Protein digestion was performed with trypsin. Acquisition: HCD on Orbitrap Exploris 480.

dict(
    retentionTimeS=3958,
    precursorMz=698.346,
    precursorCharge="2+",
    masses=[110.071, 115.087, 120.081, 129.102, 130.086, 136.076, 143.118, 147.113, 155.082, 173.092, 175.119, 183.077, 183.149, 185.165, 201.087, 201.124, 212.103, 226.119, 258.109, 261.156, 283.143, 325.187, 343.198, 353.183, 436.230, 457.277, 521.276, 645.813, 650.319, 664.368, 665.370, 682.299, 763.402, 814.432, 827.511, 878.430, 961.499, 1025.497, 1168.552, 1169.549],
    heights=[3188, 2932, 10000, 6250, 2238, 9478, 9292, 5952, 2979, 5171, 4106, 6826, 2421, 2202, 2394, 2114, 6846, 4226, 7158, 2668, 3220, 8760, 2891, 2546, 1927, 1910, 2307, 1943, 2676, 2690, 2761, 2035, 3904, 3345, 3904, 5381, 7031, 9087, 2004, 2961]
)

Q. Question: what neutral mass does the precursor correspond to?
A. 1394.677 Da; that is (m/z − 1.00728) times 2.

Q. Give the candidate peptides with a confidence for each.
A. EAGIFDLEM(ox)LNK (secure)

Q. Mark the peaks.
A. 147.113 y1 +K | 261.156 y2 +N | 521.276 y4 +M(ox)L | 650.319 y5 +E | 763.402 y6 +L | 878.430 y7 +D | 1025.497 y8 +F | 201.087 b2 +EA | 258.109 b3 +G | 129.102 y1-H2O | 130.086 y1-NH3 | 457.277 y4-CH4SO | 814.432 y7-CH4SO | 961.499 y8-CH4SO | 183.077 b2-H2O | 353.183 b4-H2O | 173.092 a2 | 120.081 immonium F